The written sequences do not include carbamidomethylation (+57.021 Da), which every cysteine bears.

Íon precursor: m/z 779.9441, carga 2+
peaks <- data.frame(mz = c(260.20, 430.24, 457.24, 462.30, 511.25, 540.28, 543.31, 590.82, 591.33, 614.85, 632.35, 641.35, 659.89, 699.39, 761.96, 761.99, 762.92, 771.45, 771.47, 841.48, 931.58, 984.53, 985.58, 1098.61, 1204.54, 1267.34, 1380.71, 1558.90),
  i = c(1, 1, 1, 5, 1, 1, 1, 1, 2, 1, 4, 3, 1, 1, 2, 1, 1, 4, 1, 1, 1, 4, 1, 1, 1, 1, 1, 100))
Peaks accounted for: 260.20 y2; 457.24 b8 2+; 462.30 y4; 511.25 b5-H2O; 590.82 b11-H2O 2+; 641.35 b12-H2O 2+; 771.45 p-NH3 2+; 984.53 b9
Ranking:
1) LQSEAVREAITTIK | 90%
Mods: none
Elemental formula: C67H119N19O23
Theoretical neutral mass: 1557.8726 Da
Cleavages seen: 4 of 13
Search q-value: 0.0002
Organism: Arabidopsis thaliana
Precursor neutral mass: 1557.874 Da

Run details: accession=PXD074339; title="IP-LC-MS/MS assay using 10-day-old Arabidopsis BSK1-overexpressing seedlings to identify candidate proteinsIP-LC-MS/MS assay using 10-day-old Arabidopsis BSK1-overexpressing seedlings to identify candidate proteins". The sample was taken from Arabidopsis thaliana. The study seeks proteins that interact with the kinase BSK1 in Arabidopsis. The sample: material: seedlings; time: 10 days; extract: anti-GFP immunoprecipitation. The enzyme used for digestion was trypsin. Fragmentation by CID; spectra measured on timsTOF Pro.